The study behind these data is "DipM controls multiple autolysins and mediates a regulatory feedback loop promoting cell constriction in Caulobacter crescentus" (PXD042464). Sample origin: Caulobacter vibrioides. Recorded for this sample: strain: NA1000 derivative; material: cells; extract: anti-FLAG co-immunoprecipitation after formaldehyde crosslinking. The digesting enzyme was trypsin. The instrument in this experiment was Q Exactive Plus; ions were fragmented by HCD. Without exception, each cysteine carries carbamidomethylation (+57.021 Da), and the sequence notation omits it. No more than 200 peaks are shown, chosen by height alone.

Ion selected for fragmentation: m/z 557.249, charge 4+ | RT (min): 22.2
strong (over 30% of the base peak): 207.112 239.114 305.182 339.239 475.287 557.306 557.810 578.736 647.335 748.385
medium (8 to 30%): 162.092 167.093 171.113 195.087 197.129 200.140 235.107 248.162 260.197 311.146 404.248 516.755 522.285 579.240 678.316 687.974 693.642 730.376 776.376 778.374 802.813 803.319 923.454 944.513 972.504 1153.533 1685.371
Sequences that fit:
1. FSGGHADYTHTEFEGDAVGTK - 0.99
Modifications: none
Monoisotopic mass: 2224.9661 Da
Species: Caulobacter vibrioides
Residues the ladder does not order: G3-H10, T11-E12, G15-D16, T20-K21
What each peak is:
int GH-CO: 167.093
int AV: 171.113
int GH: 195.087
a2: 207.112
b2: 235.107
int TH: 239.114
y2: 248.162
y3: 305.182
y4: 404.248
y5: 475.287
b11-H2O^2+: 578.736
b11-H2O^2+ isotope: 579.240
y7: 647.335
y20^3+: 693.642
y8: 776.376
y9: 923.454
y11: 1153.533